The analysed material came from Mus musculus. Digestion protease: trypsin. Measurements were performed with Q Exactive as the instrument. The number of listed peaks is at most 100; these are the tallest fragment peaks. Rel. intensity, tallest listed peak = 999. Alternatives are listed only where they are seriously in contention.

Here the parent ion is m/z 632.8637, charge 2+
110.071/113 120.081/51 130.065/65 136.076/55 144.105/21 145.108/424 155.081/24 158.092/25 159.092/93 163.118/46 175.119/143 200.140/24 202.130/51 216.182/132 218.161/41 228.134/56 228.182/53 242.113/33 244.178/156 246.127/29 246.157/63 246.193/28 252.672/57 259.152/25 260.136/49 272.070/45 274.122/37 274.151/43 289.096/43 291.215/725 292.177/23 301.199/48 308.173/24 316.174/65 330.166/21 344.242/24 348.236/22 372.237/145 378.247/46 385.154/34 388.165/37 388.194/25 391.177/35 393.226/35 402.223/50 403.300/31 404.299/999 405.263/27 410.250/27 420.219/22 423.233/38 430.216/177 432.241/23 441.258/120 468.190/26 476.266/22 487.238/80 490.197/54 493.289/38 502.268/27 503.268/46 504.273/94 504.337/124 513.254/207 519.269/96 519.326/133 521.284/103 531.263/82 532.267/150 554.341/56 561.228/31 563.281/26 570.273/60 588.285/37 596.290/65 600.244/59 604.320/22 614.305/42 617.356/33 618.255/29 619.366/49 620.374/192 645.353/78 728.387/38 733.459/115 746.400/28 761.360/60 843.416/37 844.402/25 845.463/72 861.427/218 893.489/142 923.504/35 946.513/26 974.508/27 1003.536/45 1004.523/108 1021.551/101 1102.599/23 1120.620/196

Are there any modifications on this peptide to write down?
Yes (an iTRAQ 4-plex tag on the N-terminus, carbamidomethylation on C3 and an iTRAQ 4-plex tag on K8).

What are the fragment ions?
145.108 is whole tag, 216.182 is a1, 244.178 is b1, 246.127 is int. C[Carbamidomethyl]L-CO, 274.122 is int. C[Carbamidomethyl]L, 289.096 is int. QC[Carbamidomethyl], 291.215 is y1, 330.166 is int. LTD, 344.242 is a2, 372.237 is b2, 404.299 is y2, 490.197 is int. C[Carbamidomethyl]LTD, 502.268 is y7-H2O²⁺, 504.273 is a3, 519.326 is y3, 532.267 is b3, 617.356 is a4, 620.374 is y4, 645.353 is b4, 728.387 is b5-H2O, 733.459 is y5, 746.400 is b5, 843.416 is b6-H2O, 844.402 is b6-NH3, 861.427 is b6, 893.489 is y6, 946.513 is a7, 974.508 is b7, 1003.536 is y7-H2O, 1004.523 is y7-NH3, 1021.551 is y7

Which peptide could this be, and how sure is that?
[iTRAQ4plex]-VQC[Carbamidomethyl]LTDIK[iTRAQ4plex]
Estimated confidence: confident

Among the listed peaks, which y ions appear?
y1, y2, y3, y4, y5, y6 and y7.

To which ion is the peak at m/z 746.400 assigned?
m/z: 746.400 | Ion: b5 | Description: the first 5 residues (VQCLT), charge 1+

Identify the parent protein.
Phosphatidate phosphatase LPIN1 (Lpin1, Q91ZP3), residues 811 to 818.